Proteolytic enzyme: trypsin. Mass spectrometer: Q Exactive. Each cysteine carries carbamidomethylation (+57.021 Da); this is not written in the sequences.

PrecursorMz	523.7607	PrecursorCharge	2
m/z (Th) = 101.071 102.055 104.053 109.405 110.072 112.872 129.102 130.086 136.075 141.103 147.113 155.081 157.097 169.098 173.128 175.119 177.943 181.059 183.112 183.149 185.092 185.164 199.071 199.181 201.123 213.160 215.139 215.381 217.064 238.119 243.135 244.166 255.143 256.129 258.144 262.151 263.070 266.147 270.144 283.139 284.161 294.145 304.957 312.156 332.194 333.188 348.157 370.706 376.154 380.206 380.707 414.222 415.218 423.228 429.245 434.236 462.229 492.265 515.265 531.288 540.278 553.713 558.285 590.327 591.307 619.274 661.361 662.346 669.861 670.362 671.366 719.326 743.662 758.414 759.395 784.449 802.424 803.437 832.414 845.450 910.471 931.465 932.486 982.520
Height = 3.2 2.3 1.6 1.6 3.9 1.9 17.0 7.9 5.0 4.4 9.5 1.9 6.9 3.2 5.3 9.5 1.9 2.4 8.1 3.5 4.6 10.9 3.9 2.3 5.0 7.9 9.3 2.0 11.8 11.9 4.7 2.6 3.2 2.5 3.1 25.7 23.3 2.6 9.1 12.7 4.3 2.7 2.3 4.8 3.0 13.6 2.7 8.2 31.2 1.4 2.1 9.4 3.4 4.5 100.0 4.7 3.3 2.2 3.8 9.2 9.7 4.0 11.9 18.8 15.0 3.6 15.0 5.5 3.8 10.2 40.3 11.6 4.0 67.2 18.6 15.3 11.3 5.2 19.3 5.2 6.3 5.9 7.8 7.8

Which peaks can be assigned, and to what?
y1 = 147.113; y3 = 332.194; y4 = 429.245; y5 = 558.285; y6 = 671.366; y7 = 784.449; b2 = 263.070; b3 = 376.154; y1-18 = 129.102; y1-17 = 130.086; y2-17 = 258.144; y5-18 = 540.278; b2-64 = 199.071; b3-64 = 312.156; a3 = 348.157; internal PGQ = 283.139; immonium Q = 101.071; immonium E = 102.055; immonium M = 104.053

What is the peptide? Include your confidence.
M[+15.9949]DILEPGQK
Estimated confidence: 99%
Runners-up: none in contention

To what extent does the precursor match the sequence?
Expected m/z 523.7630; deviation -4.3 ppm.

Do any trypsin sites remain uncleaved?
No.

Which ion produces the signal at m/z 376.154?
The peak at m/z 376.154 belongs to b3, i.e. the first 3 residues (MDI), charge 1+.